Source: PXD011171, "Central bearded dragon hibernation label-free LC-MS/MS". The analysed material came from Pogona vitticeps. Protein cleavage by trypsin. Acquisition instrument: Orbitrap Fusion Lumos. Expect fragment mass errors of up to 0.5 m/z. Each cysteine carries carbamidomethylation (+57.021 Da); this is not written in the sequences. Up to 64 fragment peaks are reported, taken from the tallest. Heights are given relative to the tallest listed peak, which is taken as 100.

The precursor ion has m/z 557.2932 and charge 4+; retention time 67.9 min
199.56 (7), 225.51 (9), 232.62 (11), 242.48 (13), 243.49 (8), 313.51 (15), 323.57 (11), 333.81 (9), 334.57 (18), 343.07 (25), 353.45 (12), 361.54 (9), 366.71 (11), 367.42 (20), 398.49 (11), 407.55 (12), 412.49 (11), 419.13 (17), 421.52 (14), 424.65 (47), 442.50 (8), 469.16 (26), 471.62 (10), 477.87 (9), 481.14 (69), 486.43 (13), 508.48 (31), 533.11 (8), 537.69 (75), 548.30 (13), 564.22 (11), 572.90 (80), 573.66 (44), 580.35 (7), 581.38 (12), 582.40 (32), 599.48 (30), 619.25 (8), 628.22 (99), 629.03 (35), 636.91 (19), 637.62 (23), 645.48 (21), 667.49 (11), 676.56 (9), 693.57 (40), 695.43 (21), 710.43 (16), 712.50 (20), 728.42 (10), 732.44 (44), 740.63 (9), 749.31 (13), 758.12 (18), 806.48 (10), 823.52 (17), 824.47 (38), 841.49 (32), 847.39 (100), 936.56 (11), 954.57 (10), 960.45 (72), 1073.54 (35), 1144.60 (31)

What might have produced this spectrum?
QNKDLIELQALIDSHFEGR (99%)

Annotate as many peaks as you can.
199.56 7 ?
225.51 9 ?
232.62 11 ?
242.48 13 ?
243.49 8 ?
313.51 15 ?
323.57 11 ?
333.81 9 ?
334.57 18 ?
343.07 25 ?
353.45 12 ?
361.54 9 ?
366.71 11 y6^2+
367.42 20 ?
398.49 11 ?
407.55 12 ?
412.49 11 ?
419.13 17 ?
421.52 14 b7^2+
424.65 47 ?
442.50 8 ?
469.16 26 ?
471.62 10 ?
477.87 9 b8^2+
481.14 69 y8^2+
486.43 13 b4
508.48 31 y4
533.11 8 b9-H2O^2+
537.69 75 y9^2+
548.30 13 ?
564.22 11 ?
572.90 80 y10^2+
573.66 44 ?
580.35 7 ?
581.38 12 b5-H2O or y15^3+
582.40 32 b5-NH3
599.48 30 b5
619.25 8 ?
628.22 99 ?
629.03 35 ?
636.91 19 y11^2+
637.62 23 ?
645.48 21 y5
667.49 11 ?
676.56 9 ?
693.57 40 y12^2+
695.43 21 b6-NH3
710.43 16 ?
712.50 20 b6
728.42 10 ?
732.44 44 y6
740.63 9 ?
749.31 13 ?
758.12 18 y13^2+
806.48 10 ?
823.52 17 b7-H2O
824.47 38 b7-NH3
841.49 32 b7
847.39 100 y7
936.56 11 b8-H2O
954.57 10 b8
960.45 72 y8
1073.54 35 y9
1144.60 31 y10